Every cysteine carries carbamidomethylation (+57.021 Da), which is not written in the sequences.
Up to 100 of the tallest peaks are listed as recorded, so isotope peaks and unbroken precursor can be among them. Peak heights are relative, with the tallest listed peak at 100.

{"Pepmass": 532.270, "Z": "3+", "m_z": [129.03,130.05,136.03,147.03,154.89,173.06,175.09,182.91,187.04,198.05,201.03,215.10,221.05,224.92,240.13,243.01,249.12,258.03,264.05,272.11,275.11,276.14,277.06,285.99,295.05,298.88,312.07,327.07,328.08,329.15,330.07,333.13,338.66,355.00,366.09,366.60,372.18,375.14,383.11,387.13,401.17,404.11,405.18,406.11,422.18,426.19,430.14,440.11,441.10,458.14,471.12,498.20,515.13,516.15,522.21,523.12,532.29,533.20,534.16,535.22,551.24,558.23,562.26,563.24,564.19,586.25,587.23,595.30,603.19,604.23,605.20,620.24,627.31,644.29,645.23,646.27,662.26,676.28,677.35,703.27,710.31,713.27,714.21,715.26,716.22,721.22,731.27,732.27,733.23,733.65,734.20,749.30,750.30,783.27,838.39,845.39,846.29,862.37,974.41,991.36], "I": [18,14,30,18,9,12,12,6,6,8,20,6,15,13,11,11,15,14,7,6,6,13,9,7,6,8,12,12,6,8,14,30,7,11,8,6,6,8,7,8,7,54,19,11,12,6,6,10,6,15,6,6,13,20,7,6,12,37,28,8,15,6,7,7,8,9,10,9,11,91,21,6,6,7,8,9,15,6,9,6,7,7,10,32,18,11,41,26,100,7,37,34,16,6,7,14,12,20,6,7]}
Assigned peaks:
y1-H2O+ 129.03
Imm-Y 136.03
y1+ 147.03
y2-H2O+ 258.03
a2+ 264.05
b2-NH3+ 275.11
y2+ 276.14
y3+ 333.13
b6++ 375.14
b3-H2O+ or y4-NH3+ 387.13
y4+ 404.11
y5-H2O+ 515.13
y5-NH3+ or b4-H2O+ 516.15
y6-H2O+ 586.25
y6+ 604.23
y6+ 13C 605.20
b5-H2O+ 644.29
b5-NH3+ 645.23
b5+ 662.26
b6-H2O+ 731.27
y7+ 733.23
b6+ 749.30
b6+ 13C 750.30
b7+ 862.37
b8-NH3+ 974.41
b8+ 991.36
ID: KYLEQSLEAEAGEK
Conf.: very high, 99%
Chemical formula: C69H111N17O26
Calculated mass: 1593.7886 Da
Share of listed intensity explained: 43%
Backbone bonds with an ion: 8 of 13
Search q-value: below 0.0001
Neutral mass: 1593.788 Da
Residues whose order the peaks leave open: K1-Q5, A9-E10

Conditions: Sample origin: Trichodesmium erythraeum IMS101. Experimental condition: strain: IMS101. Digestion: trypsin. The mass spectrometer used for acquisition was Orbitrap Fusion. Expect fragment mass errors of up to 0.5 m/z.